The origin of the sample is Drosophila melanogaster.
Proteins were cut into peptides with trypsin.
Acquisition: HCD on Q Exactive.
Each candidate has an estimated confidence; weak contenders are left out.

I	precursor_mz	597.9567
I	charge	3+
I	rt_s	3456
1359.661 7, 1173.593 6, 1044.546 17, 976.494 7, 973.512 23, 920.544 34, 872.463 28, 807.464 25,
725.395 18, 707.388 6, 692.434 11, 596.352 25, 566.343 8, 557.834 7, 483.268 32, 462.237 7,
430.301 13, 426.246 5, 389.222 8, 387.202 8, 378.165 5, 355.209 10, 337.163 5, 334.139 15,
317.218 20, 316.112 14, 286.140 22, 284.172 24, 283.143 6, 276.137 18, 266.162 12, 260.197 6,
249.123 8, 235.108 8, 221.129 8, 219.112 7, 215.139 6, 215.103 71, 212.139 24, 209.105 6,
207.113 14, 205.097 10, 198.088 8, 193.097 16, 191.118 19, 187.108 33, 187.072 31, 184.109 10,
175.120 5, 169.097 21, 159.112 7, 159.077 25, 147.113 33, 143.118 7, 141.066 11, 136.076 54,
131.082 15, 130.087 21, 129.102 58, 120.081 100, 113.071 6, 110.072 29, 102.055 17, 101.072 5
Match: VDAFGEEATFELGAAHK (prob. 99%)
Modifications: none
Molecular formula: C80H118N20O27
Precursor mass error: +0.4 ppm
Intensity explained: 65%
Backbone bonds with an ion: 14 of 16
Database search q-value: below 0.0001
Order not shown by the fragments: V1-D2, G5-E6
Peak identities:
* 120.081 = immonium F
* 215.103 = b2
* 129.102 = y1-H2O
* 187.108 = a2
* 147.113 = y1
* 483.268 = y5
* 187.072 = int(DA)
* 110.072 = immonium H
* 872.463 = y8
* 596.352 = y6
* 159.077 = int(DA-CO)
* 284.172 = y2
* 973.512 = y9
* 286.140 = b3
* 130.087 = y1-NH3
* 191.118 = int(AF-CO)
* 725.395 = y7
* 1044.546 = y10
* 102.055 = immonium E
* 334.139 = int(DAF)
* 316.112 = int(GEE)
* 266.162 = y2-H2O
* 355.209 = y3
* 205.097 = int(FG)
* 221.129 = int(TF-CO)
* 249.123 = int(TF)
* 1359.661 = y13
* 219.112 = int(AF)
* 707.388 = y7-H2O
* 1173.593 = y11
* 209.105 = int(AH)
* 378.165 = int(TFE)
* 426.246 = y4
* 337.163 = int(GAAH)